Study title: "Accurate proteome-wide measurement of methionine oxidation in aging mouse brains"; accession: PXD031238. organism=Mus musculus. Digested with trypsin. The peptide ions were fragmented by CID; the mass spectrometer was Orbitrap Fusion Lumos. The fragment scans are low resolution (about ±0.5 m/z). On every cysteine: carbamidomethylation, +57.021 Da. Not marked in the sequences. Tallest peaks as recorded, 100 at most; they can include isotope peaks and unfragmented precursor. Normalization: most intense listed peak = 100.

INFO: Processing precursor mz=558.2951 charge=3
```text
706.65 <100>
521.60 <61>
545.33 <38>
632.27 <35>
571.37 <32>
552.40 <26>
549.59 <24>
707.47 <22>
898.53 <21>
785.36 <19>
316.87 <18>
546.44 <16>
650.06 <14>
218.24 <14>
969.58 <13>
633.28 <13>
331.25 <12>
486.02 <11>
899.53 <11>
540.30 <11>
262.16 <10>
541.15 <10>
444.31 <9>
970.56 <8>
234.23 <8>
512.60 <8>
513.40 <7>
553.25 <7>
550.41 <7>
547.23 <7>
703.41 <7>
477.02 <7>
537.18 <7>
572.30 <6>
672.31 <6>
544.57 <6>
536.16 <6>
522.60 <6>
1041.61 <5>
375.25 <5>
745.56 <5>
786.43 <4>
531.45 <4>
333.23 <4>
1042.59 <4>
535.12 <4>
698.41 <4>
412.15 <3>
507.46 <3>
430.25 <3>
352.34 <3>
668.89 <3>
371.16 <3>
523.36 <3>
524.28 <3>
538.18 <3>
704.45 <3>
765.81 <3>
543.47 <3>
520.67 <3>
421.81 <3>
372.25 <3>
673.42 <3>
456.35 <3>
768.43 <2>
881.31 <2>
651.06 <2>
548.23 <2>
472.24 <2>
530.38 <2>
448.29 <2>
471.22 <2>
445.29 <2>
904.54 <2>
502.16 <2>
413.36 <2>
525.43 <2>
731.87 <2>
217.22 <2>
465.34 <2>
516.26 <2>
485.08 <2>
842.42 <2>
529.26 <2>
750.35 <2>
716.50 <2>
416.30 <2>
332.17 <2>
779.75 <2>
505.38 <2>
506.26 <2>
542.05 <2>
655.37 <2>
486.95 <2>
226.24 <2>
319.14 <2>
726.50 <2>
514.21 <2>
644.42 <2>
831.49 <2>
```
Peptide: NFLRPLTQAPSEGSR
P(correct): 99%
Runners-up: none
Formula: C72H117N23O23; Calculated monoisotopic mass: 1671.8693 Da; Precursor mass error: -3.5 ppm; Matched intensity: 46%; Backbone bonds with an ion: 6 of 14; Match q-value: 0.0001; Stretches of unproven order: N1-L3, P5-Q8, E12-R15
Explained peaks:
a2: 234.23
y2 or b2: 262.16
y6^2: 316.87
y7^2: 352.34
b3: 375.25
y4-H2O: 430.25
y4: 448.29
b8^2: 486.02
b9^2: 521.60
b4: 531.45
y5: 535.12
parent-H2O^3: 552.40
y11^2: 571.37
y6: 632.27
y6 isotope: 633.28
y12^2: 650.06
y7: 703.41
y7 isotope: 704.45
y13^2 or b13^2: 706.65
b9: 1041.61
b9 isotope: 1042.59